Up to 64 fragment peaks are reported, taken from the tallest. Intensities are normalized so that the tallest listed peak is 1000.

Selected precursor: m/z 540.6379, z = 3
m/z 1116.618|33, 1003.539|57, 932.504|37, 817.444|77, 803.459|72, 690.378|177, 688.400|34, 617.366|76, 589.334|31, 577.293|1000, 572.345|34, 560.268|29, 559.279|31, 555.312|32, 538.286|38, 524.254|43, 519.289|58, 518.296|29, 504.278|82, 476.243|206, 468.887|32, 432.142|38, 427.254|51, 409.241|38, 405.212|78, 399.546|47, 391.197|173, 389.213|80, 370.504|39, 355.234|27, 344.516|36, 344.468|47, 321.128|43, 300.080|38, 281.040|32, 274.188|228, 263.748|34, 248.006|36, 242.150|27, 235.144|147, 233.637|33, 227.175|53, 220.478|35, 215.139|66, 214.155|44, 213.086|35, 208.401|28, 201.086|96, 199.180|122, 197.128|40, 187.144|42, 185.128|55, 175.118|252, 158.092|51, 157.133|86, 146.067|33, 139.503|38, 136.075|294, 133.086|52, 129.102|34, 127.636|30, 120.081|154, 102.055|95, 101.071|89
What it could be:
1) VYQLLAELITSDVR (prob. 99%)
Mods: none; Precursor mass error: -0.7 ppm; Matched intensity: 78%; Backbone bonds with an ion: 11 of 13; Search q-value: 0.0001; Protein match: Glycerol-3-phosphate acyltransferase (plsB, P58130); Position in protein: 783-796; Precursor neutral mass: 1618.892 Da; Stretches of unproven order: V1-Q3
Ions assigned: 101.071 = Q immonium, 102.055 = E immonium, 136.075 = Y immonium, 157.133 = internal LA-CO, 158.092 = y1-NH3, 175.118 = y1, 185.128 = internal LA, 187.144 = internal IT-CO, 197.128 = internal IT-H2O, 199.180 = internal LL-CO, 201.086 = internal AE, 214.155 = internal QL-CO, 215.139 = internal IT, 227.175 = internal LL, 235.144 = a2, 242.150 = internal QL, 274.188 = y2, 355.234 = internal QLL, 389.213 = y3, 391.197 = b3, 405.212 = internal YQL, 427.254 = internal LLAE, 476.243 = y4, 504.278 = b4, 518.296 = internal YQLL, 559.279 = y5-H2O, 560.268 = y5-NH3, 577.293 = y5, 617.366 = b5, 688.400 = b6, 690.378 = y6, 803.459 = y7, 817.444 = b7, 932.504 = y8, 1003.539 = y9, 1116.618 = y10

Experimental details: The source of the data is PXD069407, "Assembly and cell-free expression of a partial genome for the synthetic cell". Sample details: material: cell-free expression reaction (PURE system); time: 16 h at 37 °C; extract: tryptic digest. The proteins were cleaved with trypsin. The mass spectrometer was Q Exactive.